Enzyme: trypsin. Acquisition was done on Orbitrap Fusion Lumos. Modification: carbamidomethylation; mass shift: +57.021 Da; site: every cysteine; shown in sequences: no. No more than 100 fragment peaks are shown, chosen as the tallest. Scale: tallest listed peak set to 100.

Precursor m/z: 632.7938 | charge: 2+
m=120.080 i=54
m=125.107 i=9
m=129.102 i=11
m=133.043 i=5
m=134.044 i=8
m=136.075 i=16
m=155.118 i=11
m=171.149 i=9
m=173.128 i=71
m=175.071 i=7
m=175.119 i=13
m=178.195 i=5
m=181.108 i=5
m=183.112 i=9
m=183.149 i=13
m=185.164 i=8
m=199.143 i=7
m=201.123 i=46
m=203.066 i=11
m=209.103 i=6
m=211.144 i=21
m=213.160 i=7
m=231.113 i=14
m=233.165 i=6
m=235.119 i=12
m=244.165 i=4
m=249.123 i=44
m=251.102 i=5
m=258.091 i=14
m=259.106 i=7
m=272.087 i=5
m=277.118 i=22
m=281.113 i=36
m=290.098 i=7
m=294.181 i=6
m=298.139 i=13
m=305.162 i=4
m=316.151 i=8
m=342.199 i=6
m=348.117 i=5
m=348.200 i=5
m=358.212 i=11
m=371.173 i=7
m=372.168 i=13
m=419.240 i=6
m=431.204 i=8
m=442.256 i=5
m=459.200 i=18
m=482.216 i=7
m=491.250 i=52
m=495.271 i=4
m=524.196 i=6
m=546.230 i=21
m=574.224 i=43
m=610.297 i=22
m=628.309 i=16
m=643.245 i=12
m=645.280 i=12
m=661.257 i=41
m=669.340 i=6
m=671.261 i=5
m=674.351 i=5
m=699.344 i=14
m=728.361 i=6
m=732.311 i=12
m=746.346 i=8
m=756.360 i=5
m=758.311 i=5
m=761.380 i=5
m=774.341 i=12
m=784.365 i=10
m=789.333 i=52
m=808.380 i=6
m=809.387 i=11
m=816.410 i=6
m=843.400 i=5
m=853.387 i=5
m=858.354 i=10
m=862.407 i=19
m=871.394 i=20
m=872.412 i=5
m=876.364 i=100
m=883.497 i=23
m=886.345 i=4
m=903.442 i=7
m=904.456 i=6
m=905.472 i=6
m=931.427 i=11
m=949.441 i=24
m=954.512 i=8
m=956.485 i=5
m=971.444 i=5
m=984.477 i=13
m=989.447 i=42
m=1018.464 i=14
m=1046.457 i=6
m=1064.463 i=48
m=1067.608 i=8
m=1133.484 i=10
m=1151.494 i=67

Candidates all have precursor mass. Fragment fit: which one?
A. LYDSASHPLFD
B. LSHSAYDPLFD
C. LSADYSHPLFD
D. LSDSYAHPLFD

D. Matching b and y ions: 8 for A, 9 for B, 10 for C and 14 for D.

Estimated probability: 99%
Peak assignments: 134.04 -> y1 +D, 281.11 -> y2 +F, 491.25 -> y4 +PL, 628.31 -> y5 +H, 699.34 -> y6 +A, 862.41 -> y7 +Y, 949.44 -> y8 +S, 1064.46 -> y9 +D, 1151.49 -> y10 +S, 201.12 -> b2 +LS, 316.15 -> b3 +D, 774.34 -> b7, 871.39 -> b8 +P, 984.48 -> b9 +L, 610.30 -> y5-H2O, 931.43 -> y8-H2O, 1046.46 -> y9-H2O, 1133.48 -> y10-H2O, 183.11 -> b2-H2O, 298.14 -> b3-H2O, 853.39 -> b8-H2O, 173.13 -> a2, 746.35 -> a7, 843.40 -> a8, 956.49 -> a9, 272.09 -> SDS-H2O internal, 290.10 -> SDS internal, 348.20 -> HPL internal, 358.21 -> PLF internal, 372.17 -> YAH internal, 419.24 -> AHPL internal, 459.20 -> SYAH internal, 495.27 -> HPLF internal, 120.08 -> F immonium, 136.08 -> Y immonium